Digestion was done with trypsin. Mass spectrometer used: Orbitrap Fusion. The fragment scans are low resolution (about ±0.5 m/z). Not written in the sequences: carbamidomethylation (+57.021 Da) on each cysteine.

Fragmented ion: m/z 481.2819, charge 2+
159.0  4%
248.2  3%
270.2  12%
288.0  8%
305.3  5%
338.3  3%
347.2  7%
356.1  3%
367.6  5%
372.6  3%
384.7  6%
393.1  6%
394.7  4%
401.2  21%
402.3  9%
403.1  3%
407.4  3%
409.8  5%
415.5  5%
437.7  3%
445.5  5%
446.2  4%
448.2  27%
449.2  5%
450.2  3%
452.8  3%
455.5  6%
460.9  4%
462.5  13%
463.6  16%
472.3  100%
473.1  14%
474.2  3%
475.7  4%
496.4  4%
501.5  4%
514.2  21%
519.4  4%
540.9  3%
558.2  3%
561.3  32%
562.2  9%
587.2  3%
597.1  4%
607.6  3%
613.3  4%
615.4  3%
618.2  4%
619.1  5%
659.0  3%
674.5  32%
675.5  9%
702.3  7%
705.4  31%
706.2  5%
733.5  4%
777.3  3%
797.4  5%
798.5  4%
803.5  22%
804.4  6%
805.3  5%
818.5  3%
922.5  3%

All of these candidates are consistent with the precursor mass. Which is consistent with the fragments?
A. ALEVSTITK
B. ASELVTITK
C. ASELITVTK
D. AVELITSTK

C. Matched b and y fragment ions: 4 for A, 10 for B, 13 for C and 2 for D.

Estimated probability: 0.99
Fragment matches: 159.0 = b2+, 248.2 = y2+, 270.2 = b3-H2O+, 288.0 = b3+, 347.2 = y3+, 401.2 = b4+, 448.2 = y4+, 449.2 = y4+ 13C, 472.3 = precursor-H2O++, 496.4 = b5-H2O+, 514.2 = b5+, 561.3 = y5+, 562.2 = y5+ 13C, 615.4 = b6+, 674.5 = y6+, 675.5 = y6+ 13C, 797.4 = b8-H2O+, 803.5 = y7+, 804.4 = y7+ 13C